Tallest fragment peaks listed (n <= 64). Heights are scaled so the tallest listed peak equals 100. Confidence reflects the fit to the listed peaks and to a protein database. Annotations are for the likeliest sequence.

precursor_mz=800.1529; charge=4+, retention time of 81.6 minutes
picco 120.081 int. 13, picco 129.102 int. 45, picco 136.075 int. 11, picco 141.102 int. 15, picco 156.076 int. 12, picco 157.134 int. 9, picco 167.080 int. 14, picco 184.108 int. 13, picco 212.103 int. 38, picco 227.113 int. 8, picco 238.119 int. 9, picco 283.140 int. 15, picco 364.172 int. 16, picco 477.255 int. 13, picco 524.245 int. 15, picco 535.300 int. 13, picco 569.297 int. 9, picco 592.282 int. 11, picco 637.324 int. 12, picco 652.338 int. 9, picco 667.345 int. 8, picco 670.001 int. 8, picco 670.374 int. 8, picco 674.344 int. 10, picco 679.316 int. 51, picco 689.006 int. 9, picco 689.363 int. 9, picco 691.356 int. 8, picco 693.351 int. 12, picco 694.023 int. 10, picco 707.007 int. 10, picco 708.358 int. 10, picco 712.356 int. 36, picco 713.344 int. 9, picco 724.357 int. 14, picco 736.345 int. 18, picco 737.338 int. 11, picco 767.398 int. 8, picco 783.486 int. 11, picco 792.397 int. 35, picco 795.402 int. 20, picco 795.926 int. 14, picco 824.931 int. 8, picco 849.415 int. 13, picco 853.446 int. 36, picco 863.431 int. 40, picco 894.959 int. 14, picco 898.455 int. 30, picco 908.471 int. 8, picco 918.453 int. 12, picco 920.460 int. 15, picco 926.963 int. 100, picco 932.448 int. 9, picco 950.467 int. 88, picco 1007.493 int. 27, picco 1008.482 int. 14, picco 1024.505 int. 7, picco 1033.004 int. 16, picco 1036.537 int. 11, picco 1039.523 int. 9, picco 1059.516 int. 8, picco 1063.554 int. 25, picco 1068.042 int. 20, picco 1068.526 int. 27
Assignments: {"156.076": "y1 +H", "227.113": "y2 +A", "364.172": "y3 +H", "477.255": "y4 +L", "592.282": "y5 +D", "679.316": "y6 +S", "792.397": "y7 +L", "863.431": "y8 +A", "950.467": "y9 +S", "1063.554": "y10 +L", "535.300": "b10(2+)", "795.926": "b15(2+)", "853.446": "b16(2+) +D", "569.297": "b16(3+)", "926.963": "b17(2+) +M[+15.9949]", "1068.042": "b20(2+) +PNA", "712.356": "b20(3+)", "932.448": "y9-H2O", "918.453": "b17-NH3(2+)", "1059.516": "b20-NH3(2+)", "184.108": "int. PN-CO", "212.103": "int. PN", "283.140": "int. PNA"}
Peptide candidates: {"KK[+57.0215]VADALTNAVAHVDDM[+15.9949]PNALSALSDLHAH": "speculative, 30%", "KKVAD[+57.0215]ALTNAVAHVDDM[+15.9949]PNALSALSDLHAH": "speculative, 25%"}
Neutral mass: 3196.582 Da

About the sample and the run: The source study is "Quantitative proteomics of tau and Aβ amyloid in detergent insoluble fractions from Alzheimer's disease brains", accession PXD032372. Organism of origin: Homo sapiens. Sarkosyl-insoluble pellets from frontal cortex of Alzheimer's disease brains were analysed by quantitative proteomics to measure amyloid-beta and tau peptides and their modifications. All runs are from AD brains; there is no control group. Sample conditions: material: frontal cortex; clinical group: Alzheimer's disease. Proteins were cut into peptides with Lys-N. Instrument: Orbitrap Eclipse, HCD.